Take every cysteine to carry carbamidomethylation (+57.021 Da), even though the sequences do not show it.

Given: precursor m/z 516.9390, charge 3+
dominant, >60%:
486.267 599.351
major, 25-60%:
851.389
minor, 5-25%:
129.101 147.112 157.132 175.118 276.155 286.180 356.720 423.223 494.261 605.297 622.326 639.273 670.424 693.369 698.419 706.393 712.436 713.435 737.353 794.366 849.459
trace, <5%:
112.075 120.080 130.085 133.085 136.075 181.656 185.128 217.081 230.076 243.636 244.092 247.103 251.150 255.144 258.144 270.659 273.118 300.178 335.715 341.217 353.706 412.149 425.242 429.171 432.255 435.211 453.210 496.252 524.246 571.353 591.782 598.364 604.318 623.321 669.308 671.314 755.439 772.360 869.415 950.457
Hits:
  LRTDLVGGDQAFEK (prob. 0.99)
PTMs: none; Molecular formula: C67H109N19O23; Intensity explained: 64%; Bond coverage: 9 of 13; Protein's organism: Mycobacterium tuberculosis; Precursor neutral mass: 1547.795 Da; Order not fixed by the main ion series: L1-D4, D9-Q10
Fragment matches: {"120.080": "immonium F", "129.101": "y1-18", "130.085": "y1-17", "147.112": "y1", "217.081": "int TD", "230.076": "int GGD", "243.636": "b4^2", "244.092": "int DQ", "258.144": "y2-18", "276.155": "y2", "300.178": "b5^2", "423.223": "y3", "486.267": "b4", "494.261": "y4", "571.353": "a5", "599.351": "b5", "605.297": "y5-17", "670.424": "a6", "698.419": "b6", "737.353": "y6", "755.439": "b7", "794.366": "y7", "851.389": "y8", "950.457": "y9"}

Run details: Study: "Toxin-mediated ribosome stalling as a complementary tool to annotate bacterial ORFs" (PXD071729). The material is from Mycobacterium tuberculosis H37Rv. Protein digestion was performed with trypsin. The instrument was Orbitrap Eclipse.